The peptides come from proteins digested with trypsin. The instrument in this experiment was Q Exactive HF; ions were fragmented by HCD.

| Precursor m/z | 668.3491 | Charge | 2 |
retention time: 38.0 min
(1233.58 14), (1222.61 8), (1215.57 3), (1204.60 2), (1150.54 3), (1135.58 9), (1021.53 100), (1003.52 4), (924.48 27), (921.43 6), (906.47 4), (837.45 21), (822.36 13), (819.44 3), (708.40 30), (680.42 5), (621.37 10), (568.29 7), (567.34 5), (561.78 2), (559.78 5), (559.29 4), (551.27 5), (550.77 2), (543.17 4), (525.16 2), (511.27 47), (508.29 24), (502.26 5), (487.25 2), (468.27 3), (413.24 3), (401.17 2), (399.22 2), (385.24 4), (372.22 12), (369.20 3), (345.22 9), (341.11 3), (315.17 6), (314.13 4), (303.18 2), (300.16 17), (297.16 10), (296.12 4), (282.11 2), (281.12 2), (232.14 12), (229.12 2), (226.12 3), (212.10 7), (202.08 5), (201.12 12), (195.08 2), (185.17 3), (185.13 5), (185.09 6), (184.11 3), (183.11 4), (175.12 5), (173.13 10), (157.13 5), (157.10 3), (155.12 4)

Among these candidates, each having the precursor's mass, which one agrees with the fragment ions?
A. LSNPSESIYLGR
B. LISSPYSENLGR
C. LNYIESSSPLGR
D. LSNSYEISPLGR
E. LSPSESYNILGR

The answer is A, LSNPSESIYLGR.

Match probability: 0.99
Marked peaks: 1021.53 is y9; 511.27 is y9++; 708.40 is y6; 924.48 is y8; 508.29 is y4; 837.45 is y7; 201.12 is b2; 232.14 is y2; 621.37 is y5; 173.13 is a2; 297.16 is b3-H2O; 1135.58 is y10; 345.22 is y3; 1222.61 is y11; 212.10 is int NP; 568.29 is y10++; 315.17 is b3; 185.09 is int PS; 502.26 is y9-H2O++; 202.08 is int SN; 175.12 is y1; 559.78 is y10-NH3++; 183.11 is b2-H2O; 296.12 is int PSE-H2O; 559.29 is y10-H2O++; 1003.52 is y9-H2O; 906.47 is y8-H2O; 314.13 is int PSE; 157.10 is int PS-CO; 819.44 is y7-H2O; 184.11 is int NP-CO; 401.17 is int PSES; 1204.60 is y11-H2O